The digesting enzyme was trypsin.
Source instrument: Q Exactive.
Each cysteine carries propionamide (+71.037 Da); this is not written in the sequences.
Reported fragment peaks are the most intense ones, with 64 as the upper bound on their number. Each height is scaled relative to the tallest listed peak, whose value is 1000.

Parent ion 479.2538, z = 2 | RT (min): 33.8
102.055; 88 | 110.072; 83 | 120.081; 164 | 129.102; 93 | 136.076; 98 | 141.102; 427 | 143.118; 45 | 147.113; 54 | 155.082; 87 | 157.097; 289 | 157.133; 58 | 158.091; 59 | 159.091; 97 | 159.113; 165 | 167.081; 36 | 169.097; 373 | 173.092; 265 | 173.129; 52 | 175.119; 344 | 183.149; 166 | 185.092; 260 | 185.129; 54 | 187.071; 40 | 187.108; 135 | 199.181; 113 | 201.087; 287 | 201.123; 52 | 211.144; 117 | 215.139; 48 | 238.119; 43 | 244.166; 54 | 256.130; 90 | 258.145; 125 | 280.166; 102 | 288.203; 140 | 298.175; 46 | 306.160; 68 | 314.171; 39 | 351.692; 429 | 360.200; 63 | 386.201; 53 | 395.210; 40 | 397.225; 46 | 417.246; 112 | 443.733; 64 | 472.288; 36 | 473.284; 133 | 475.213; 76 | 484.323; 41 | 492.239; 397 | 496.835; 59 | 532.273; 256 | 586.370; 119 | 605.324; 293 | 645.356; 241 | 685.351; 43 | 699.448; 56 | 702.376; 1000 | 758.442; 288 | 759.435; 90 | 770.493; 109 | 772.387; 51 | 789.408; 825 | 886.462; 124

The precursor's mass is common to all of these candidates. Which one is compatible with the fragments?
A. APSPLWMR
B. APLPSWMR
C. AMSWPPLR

APSPLWMR, listed as A. Count of matched b and y ions: 12 for A, 8 for B and 4 for C.

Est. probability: 99%
Labelled peaks: 702.38: y_5, 789.41: y_6, 351.69: y_5++, 141.10: a_2, 492.24: y_3, 169.10: b_2, 175.12: y_1, 605.32: y_4, 157.10: int. PS-CO, 185.09: int. PS, 183.15: int. PL-CO, 886.46: y_7, 211.14: int. PL, 280.17: int. SPL-H2O, 159.09: W immonium, 256.13: b_3, 475.21: y_3-NH3, 306.16: y_2, 443.73: y_7++, 158.09: y_1-NH3, 386.20: y_6-H2O++, 772.39: y_6-NH3, 298.18: int. SPL, 397.23: int. PLW, 685.35: y_5-NH3, 238.12: b_3-H2O, 395.21: y_6++, 167.08: int. PS-H2O
Another precursor seems to contribute: SVALILAGGR/2 at m/z 478.80, with 187.11: b_2, 258.15: b_3, 360.20: y_4, 473.28: y_5, 586.37: y_6, 699.45: y_7, 770.49: y_8